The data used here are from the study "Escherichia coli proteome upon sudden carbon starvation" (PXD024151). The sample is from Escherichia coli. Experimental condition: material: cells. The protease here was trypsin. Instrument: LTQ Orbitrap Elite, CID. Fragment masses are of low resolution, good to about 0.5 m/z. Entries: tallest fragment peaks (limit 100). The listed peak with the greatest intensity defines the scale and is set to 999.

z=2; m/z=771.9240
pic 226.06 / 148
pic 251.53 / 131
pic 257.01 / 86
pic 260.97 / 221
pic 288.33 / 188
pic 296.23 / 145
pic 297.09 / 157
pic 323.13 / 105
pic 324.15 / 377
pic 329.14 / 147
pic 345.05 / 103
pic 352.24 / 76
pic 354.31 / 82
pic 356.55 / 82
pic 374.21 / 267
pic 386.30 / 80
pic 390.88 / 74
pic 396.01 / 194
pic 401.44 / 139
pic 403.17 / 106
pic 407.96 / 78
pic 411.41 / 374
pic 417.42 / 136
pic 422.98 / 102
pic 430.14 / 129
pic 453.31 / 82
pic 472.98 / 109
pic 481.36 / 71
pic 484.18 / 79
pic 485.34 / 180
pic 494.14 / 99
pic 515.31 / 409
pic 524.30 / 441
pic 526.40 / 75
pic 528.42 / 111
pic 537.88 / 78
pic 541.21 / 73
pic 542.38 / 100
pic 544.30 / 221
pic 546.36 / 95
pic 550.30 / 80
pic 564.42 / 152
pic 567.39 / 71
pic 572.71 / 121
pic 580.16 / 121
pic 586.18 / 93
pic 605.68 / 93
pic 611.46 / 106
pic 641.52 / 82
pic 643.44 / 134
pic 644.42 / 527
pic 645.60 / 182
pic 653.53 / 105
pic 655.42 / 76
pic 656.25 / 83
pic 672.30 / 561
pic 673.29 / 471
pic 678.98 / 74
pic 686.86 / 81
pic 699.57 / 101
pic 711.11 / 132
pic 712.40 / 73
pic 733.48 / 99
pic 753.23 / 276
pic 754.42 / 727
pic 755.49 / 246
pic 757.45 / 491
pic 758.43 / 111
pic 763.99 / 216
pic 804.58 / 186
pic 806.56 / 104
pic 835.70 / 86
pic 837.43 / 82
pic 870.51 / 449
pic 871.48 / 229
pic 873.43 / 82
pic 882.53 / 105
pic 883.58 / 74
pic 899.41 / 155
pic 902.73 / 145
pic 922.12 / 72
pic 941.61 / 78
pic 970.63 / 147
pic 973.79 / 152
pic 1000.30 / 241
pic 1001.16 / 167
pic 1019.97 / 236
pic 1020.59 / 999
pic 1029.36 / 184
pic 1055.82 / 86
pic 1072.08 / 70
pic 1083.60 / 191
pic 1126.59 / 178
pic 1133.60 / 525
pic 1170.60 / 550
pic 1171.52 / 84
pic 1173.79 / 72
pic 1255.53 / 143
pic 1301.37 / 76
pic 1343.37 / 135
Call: AVAMDNAILENILR
Match confidence: firm, 99%
Runners-up: none found
Elemental formula: C66H115N19O21S
Mass error: +6.4 ppm
Share of listed intensity explained: 22%
Cleavages seen: 9 of 13
Protein's organism: Escherichia coli
Residues whose order the peaks leave open: A1-V2, A3-M4, N11-I12, L13-R14
Ions assigned: y2 = 288.33; y4 = 515.31; y5 = 644.42; y6 = 757.45; y7 = 870.51; y8 = 941.61; y9(2+) = 528.42; y10 = 1170.60; y12(2+) = 686.86; b9 = 899.41; b7-18 = 655.42; b7-17 = 656.25; b9-17 = 882.53; y5+i = 645.60; y6+i = 758.43; y7+i = 871.48; b9-17+i = 883.58; y10+i = 1171.52